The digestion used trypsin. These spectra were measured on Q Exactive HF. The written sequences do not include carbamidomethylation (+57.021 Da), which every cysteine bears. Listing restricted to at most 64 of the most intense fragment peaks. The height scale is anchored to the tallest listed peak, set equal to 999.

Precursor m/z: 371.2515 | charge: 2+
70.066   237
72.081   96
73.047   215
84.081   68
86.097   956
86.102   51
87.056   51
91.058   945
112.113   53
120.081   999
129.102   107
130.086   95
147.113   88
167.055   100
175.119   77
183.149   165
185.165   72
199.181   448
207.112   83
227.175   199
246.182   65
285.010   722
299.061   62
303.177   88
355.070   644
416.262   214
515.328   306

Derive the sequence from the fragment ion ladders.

The precursor is at m/z 371.2515, its charge is 2+, and its neutral mass is 740.488 Da.

y ions: C-terminus first, starting mass water plus a proton (19.018):
y1 175.119: +156.101 = R
y 303.177: +128.058 = maybe Q, or A + G; order not shown
y 416.262: +113.085 = L/I
y 515.328: +99.066 = V
What is left from the last y ion to MH+: 226.17 = maybe L/I + L/I

Result: [226.17 Da]VL[128.058 Da]R, incomplete where a mass is shown. Mass does not tell L from I, so L stands for either.

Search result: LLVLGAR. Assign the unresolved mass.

226.17 Da is LL, whose residues add up to 226.168.
128.058 Da is GA, whose residues add up to 128.059.
Peptide mass: 740.491 Da (calculated).

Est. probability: 0.95
Peak labels: y1 (175.119); y3 (303.177); y4 (416.262); y5 (515.328); b2 (227.175); a2 (199.181); immonium V (72.081); immonium L/I (86.097)